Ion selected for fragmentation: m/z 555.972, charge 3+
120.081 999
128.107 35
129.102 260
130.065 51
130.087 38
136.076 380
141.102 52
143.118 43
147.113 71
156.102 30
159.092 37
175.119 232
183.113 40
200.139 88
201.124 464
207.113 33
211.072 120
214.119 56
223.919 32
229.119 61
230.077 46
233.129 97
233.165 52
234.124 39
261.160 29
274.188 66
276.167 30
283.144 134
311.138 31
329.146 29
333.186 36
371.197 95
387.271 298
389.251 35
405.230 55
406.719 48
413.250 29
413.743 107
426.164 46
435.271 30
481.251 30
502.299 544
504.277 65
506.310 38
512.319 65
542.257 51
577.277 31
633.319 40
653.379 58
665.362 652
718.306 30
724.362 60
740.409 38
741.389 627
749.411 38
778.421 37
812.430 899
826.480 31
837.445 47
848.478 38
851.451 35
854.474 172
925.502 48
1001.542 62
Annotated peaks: y1+ +R at 175.119; y2+ +V at 274.188; y3+ +L at 387.271; y4+ +D at 502.299; y5+ +Y at 665.362; y5++ at 333.186; y6+ +F at 812.430; y6++ at 406.719; b2+ +AK at 200.139; b4+ +VN at 413.250; b5+ +V at 512.319; b7+ +ND at 741.389; b7++ at 371.197; b8+ +I at 854.474; b9+ +F at 1001.542; b2-NH3+ at 183.113; b3-H2O++ at 141.102; b7-NH3+ at 724.362; b8-NH3+ at 837.445; a8+ at 826.480; internal DI-CO at 201.124; internal VN at 214.119; internal DI at 229.119; internal ND at 230.077; internal IF-CO at 233.165; internal IF at 261.160; internal FY-CO at 283.144; internal FY at 311.138; internal VND at 329.146; internal FYD at 426.164; imm F at 120.081; imm Y at 136.076
Leading candidate: AKVNVNDIFYDLVR (99%)
PTMs: none; Calculated mass: 1664.8886 Da; Matched intensity: 79%; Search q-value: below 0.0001; Stretches of unproven order: A1-K2, V3-N4, N6-D7

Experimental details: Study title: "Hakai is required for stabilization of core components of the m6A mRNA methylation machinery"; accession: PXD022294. The specimen is from Drosophila melanogaster. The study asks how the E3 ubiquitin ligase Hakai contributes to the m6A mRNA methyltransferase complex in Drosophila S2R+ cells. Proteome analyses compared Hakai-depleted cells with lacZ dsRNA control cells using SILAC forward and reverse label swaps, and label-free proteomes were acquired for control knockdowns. The sample: strain: S2R+; material: cells; genotype: control knockdown (lacZ dsRNA). Proteins were proteolysed with trypsin. The spectra come from Q Exactive Plus, and fragmentation was by HCD.